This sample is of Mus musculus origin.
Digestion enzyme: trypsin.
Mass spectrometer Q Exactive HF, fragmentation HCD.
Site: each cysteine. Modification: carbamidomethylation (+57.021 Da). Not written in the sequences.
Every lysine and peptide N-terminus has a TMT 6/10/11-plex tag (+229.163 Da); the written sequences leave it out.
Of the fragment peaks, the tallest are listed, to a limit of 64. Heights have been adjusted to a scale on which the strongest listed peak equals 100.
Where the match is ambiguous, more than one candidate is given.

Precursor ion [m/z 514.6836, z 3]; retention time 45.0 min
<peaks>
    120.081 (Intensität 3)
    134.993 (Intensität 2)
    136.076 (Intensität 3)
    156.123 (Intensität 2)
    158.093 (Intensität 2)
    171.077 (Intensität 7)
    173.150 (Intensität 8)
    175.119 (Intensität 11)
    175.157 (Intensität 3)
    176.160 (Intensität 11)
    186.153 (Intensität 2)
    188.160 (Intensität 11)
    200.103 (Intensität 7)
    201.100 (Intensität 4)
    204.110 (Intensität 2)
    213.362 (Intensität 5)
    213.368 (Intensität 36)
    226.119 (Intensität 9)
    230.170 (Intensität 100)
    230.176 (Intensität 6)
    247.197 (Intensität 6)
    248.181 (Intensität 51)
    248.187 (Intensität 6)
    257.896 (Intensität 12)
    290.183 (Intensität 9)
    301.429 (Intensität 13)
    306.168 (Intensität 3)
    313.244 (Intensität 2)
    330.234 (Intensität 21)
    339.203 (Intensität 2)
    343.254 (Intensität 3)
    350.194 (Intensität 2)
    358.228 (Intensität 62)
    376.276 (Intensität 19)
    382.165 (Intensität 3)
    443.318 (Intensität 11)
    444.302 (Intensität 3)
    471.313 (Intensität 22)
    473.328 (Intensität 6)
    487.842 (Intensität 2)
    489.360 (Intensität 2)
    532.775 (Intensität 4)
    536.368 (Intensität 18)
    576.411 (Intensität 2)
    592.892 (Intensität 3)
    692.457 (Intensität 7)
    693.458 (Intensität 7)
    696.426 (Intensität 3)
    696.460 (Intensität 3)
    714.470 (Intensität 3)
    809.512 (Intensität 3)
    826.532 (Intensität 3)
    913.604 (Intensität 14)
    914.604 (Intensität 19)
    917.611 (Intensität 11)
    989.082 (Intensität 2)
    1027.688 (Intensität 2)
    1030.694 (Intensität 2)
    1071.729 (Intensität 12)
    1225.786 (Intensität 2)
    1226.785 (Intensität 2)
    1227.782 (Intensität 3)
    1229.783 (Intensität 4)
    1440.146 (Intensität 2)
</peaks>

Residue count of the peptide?
Its length is 7 residues.

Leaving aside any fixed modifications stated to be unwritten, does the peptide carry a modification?
No, there is none to report.

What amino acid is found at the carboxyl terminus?
Lysine, symbol K.

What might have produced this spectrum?
QIPQLKK (high)

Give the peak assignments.
whole tag	230.170
a1	330.234
internal IPQ	339.203
b1	358.228
y1	376.276
a2	443.318
b2	471.313
y4++	487.842
y5++	536.368
b4	696.426
internal PQLK	696.460
b5	809.512
y5	1071.729

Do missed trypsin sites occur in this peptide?
The chain stayed uncut after K6, which makes 1.

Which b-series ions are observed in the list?
b1, b2, b4 and b5.

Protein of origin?
Serine/threonine-protein kinase mTOR (Mtor, Q9JLN9), residues 527 to 533.